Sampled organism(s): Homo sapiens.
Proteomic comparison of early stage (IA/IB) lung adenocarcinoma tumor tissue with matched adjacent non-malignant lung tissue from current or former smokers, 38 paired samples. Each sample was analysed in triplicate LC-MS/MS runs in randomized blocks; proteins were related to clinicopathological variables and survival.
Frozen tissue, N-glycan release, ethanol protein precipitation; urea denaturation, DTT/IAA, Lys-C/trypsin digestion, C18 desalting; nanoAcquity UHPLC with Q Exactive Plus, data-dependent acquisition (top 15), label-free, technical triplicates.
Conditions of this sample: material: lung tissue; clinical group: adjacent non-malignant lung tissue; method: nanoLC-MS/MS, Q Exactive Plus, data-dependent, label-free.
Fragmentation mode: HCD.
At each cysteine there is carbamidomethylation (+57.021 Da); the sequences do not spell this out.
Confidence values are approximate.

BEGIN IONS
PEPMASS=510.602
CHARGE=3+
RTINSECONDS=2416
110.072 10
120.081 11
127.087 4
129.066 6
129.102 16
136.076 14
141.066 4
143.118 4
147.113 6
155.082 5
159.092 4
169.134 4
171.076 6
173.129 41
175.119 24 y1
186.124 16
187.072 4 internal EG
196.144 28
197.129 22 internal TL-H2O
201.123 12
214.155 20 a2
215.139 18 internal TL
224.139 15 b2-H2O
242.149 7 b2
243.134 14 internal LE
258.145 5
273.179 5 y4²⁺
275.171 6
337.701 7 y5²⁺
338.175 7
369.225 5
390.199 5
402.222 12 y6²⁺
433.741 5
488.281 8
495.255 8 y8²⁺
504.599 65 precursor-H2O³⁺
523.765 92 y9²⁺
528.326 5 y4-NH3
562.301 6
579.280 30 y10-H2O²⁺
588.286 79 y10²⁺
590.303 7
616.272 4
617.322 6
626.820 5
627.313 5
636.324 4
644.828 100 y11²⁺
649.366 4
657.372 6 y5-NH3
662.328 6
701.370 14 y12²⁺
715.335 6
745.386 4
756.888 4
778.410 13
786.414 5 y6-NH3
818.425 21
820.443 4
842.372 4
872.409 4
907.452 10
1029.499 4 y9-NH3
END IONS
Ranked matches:
#1 QLLEGGEEETLRR [confident, 99%]
Modified residues: none
Calculated mass: 1528.7845 Da
Bond coverage: 9 of 12
Protein match: Unconventional myosin-Ic (MYO1C, O00159)
Protein positions: 242-254
Precursor neutral mass: 1528.784 Da
Stretches of unproven order: G6-E7, T10-R12